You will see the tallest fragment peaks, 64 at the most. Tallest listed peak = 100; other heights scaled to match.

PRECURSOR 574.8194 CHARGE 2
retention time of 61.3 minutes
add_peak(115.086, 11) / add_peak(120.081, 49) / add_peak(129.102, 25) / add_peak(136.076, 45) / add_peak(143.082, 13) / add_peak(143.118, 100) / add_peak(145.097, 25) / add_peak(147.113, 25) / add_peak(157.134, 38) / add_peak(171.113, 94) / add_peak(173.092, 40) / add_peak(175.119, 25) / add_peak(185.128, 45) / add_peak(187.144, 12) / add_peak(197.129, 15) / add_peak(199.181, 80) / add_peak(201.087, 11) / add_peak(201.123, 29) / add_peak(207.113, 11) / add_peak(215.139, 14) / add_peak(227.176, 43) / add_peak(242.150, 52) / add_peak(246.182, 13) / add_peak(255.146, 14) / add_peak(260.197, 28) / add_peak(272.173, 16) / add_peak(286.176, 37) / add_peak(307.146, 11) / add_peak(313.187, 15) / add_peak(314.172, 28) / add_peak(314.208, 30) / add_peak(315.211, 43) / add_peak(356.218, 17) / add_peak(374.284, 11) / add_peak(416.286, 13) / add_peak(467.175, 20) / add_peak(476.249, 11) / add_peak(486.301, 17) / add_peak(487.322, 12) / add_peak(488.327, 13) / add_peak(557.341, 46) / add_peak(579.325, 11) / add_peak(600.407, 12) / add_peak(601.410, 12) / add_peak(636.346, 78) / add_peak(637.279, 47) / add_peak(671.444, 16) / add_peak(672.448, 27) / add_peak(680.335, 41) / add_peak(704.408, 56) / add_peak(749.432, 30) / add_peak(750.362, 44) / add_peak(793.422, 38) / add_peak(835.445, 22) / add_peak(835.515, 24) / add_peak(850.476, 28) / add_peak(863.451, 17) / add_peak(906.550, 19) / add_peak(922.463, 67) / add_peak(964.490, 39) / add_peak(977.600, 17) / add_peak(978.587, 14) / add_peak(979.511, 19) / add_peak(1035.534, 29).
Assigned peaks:
- 175.119: y1
- 476.249: y4
- 680.335: y6
- 793.422: y7
- 922.463: y8
- 227.176: b2
- 356.218: b3
- 199.181: a2
- 120.081: immonium F
Candidate sequences:
1. IIELGFETAR: confident
PTMs: none
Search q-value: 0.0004
Neutral mass: 1147.624 Da
Residues the ladder does not order: G5-F6, E7-A9
Apparently also in the isolation window: VAAAYAIAGIVK [z=2] - y1 147.113, b2 171.113, b3 242.150, y2 246.182, b4 313.187, y4 416.286, y5 487.322, y6 600.407, y7 671.444

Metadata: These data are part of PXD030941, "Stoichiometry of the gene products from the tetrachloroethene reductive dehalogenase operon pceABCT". Sample origin: Dehalobacter restrictus. Proteins were subjected to digestion with trypsin. Mass spectrometer: Orbitrap Exploris 480. Fragmentation method: HCD.